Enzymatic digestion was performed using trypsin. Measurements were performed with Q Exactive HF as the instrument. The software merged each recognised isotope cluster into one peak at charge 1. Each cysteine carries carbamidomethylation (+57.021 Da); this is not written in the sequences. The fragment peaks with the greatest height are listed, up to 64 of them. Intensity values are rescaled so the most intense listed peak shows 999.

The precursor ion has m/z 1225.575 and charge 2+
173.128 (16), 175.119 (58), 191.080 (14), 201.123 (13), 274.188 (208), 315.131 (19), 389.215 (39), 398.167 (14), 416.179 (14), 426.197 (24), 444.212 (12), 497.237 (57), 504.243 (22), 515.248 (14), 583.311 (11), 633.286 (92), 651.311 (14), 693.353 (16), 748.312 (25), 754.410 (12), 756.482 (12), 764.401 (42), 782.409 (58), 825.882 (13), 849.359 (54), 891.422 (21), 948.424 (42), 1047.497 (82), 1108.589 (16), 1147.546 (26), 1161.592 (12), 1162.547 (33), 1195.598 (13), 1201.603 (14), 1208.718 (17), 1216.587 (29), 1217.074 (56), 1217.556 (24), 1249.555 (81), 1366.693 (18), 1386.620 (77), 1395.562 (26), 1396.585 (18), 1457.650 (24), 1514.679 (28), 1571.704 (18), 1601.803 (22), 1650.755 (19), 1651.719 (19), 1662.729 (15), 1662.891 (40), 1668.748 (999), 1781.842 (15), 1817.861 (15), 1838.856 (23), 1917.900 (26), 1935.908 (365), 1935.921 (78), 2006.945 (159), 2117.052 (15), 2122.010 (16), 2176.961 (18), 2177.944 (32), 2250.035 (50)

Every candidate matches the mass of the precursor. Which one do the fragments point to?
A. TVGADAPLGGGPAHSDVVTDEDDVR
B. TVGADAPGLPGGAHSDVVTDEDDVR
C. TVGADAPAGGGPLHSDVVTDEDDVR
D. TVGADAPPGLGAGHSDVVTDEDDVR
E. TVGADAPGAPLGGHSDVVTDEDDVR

It is B, TVGADAPGLPGGAHSDVVTDEDDVR. Number of matched b and y ions: 26 for A, 29 for B, 23 for C, 25 for D and 25 for E.

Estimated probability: 99%
Labelled peaks: 175.119 y1, 274.188 y2, 389.215 y3, 504.243 y4, 633.286 y5, 748.312 y6, 849.359 y7, 948.424 y8, 1047.497 y9, 1249.555 y11, 1386.620 y12, 1457.650 y13, 1514.679 y14, 1571.704 y15, 1668.748 y16, 1781.842 y17, 891.422 y17^2, 1838.856 y18, 1935.908 y19, 2006.945 y20, 2250.035 y23, 201.123 b2, 444.212 b5, 515.248 b6, 782.409 b9, 1201.603 b14, 1601.803 b18, 1817.861 b20, 2176.961 b23, 1650.755 y16-H2O, 1651.719 y16-NH3, 825.882 y16-H2O^2, 1917.900 y19-H2O, 426.197 b5-H2O, 497.237 b6-H2O, 651.311 b8-H2O, 764.401 b9-H2O, 173.128 a2, 754.410 a9, 1216.587 prec-H2O^2, 1217.074 prec-NH3^2, 315.131 internal GADA